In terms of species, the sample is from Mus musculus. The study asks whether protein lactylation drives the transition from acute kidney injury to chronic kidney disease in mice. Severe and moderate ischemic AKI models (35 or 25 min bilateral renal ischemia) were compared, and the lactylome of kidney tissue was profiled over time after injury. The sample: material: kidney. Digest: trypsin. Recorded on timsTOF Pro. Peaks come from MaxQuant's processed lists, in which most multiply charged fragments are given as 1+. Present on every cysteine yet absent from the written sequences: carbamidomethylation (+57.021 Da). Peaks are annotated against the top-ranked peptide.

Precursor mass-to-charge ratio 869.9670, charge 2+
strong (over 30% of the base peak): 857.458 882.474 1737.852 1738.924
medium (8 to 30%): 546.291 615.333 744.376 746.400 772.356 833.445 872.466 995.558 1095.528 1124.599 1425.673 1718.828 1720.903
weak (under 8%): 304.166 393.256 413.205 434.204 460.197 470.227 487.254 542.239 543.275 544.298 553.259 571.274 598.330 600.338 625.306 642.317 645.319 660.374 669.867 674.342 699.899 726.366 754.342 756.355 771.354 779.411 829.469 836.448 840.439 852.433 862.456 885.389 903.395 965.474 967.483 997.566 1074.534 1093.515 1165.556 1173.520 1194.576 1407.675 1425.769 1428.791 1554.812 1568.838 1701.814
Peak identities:
ion	m/z
y3 +FVK	393.256
y8	882.474
y9 +I	995.558
y10 +E	1124.599
y11^2+ +K(hib)	669.867
y12 +S	1425.769
y13 +E	1554.812
b5	615.333
b6 +E	744.376
b7 +I	857.458
b6-18	726.366
b7-17	840.439
a7	829.469
precursor	1738.924
int(IESK(hib))	544.298
Putative IDs:
1) AIESK(hib)EIPAYSAFVK [probable]
Calculated monoisotopic mass: 1737.9189 Da
Organism: Mus musculus
Observed mass: 1737.919 Da
Stretches of unproven order: A1-I2, P8-A12, F13-K15